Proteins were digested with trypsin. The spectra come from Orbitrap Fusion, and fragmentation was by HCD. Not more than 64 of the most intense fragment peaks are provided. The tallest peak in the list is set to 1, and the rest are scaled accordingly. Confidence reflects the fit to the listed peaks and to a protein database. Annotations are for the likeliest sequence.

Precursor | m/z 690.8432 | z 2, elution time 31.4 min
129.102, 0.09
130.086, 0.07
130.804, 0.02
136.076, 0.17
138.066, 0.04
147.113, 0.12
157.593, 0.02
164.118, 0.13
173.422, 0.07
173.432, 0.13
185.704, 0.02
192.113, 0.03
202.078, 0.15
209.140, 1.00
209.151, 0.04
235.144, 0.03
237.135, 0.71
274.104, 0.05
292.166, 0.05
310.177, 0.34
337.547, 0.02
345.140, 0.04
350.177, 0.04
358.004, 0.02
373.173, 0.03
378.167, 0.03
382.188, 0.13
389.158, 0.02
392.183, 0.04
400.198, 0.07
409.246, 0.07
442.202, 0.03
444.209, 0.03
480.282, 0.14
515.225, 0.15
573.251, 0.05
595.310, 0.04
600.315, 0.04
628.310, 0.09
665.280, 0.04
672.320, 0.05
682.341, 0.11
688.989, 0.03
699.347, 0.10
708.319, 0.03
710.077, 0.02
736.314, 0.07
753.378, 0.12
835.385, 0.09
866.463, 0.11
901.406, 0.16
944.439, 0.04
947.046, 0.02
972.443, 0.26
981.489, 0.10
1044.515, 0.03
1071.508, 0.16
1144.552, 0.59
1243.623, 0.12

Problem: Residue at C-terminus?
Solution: K, lysine.

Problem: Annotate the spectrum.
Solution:
y1-H2O: 129.102
y1-NH3: 130.086
Y immonium: 136.076
y1: 147.113
a2: 209.140
b2: 237.135
int(ASD): 274.104
y2-H2O: 292.166
y2: 310.177
int(ASDA): 345.140
b6²⁺: 350.177
int(SDAV): 373.173
int(VYD): 378.167
b3-H2O: 382.188
int(YDI): 392.183
b3: 400.198
y3: 409.246
b8-H2O²⁺: 442.202
y4: 480.282
b4: 515.225
y5: 595.310
a5: 600.315
b5: 628.310
y6: 682.341
b6: 699.347
y7: 753.378
y8: 866.463
b8: 901.406
b9: 972.443
y9: 981.489
b10: 1071.508
y10: 1144.552
y11: 1243.623

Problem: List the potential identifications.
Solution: HVYDIASDAVYK
Estimated confidence: 99%

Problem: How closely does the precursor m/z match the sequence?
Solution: The calculated m/z is 690.8433, so the error is -0.2 ppm.

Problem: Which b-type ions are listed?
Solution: b2, b3, b4, b5, b6, b8, b9 and b10.